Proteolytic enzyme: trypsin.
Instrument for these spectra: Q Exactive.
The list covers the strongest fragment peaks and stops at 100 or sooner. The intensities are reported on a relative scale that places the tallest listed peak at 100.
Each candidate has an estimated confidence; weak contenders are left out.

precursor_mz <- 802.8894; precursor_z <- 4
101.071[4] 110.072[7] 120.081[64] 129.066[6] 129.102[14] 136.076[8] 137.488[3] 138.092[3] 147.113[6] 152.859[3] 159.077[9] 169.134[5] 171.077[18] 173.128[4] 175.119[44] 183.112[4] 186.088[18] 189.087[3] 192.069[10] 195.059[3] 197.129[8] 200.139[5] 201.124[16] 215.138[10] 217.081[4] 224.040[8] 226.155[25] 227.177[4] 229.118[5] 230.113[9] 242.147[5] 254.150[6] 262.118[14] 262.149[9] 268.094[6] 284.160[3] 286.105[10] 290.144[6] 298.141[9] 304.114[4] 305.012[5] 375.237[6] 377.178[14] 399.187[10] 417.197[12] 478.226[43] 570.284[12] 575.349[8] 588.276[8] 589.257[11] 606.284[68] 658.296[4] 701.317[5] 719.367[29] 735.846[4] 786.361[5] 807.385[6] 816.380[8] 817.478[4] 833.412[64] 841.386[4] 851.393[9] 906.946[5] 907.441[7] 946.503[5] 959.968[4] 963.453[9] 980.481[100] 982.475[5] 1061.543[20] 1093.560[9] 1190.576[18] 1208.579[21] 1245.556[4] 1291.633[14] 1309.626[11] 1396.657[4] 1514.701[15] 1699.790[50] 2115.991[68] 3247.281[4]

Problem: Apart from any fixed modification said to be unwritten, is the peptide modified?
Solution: Yes. The peptide carries the following: deamidation on N6.

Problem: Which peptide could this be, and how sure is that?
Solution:
1. TGAPKN(deam)GSEDRAESIGQLSTDIFNIQTSDR [90%]

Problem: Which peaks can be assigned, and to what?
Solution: 175.119 y1; 290.144 y2; 377.178 y3; 478.226 y4; 606.284 y5; 719.367 y6; 833.412 y7; 980.481 y8; 1093.560 y9; 1208.579 y10; 1309.626 y11; 1396.657 y12; 1291.633 y23^2; 159.077 b2; 230.113 b3; 570.284 b6; 701.317 b14^2; 1514.701 b15; 786.361 b16^2; 1699.790 b17; 906.946 b18^2; 2115.991 b21; 588.276 y5-18; 589.257 y5-17; 816.380 y7-17; 963.453 y8-17; 1190.576 y10-18; 841.386 b17-18^2; 129.066 internal-GA; 171.077 internal-ST-18; 173.128 internal-SI-28; 183.112 internal-SI-18; 186.088 internal-GQ; 189.087 internal-ST; 201.124 internal-SI; 217.081 internal-SE; 226.155 internal-PK; 229.118 internal-DI; 262.118 internal-FN; 286.105 internal-STD-18; 304.114 internal-STD; 417.197 internal-LSTD; 101.071 immonium Q; 120.081 immonium F; 907.441 b18^2 isotope

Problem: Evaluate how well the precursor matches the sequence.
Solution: The theoretical value, m/z 802.8893, yields a relative error of +0.2 ppm.

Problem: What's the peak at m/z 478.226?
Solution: The ion y4 accounts for m/z 478.226: the last 4 residues (TSDR), charge 1+.

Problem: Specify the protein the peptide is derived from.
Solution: Carboxypeptidase 1 (ypwA, P50848), residues 33 to 62.

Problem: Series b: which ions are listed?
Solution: b2, b3, b6, b14, b15, b16, b17, b18 and b21.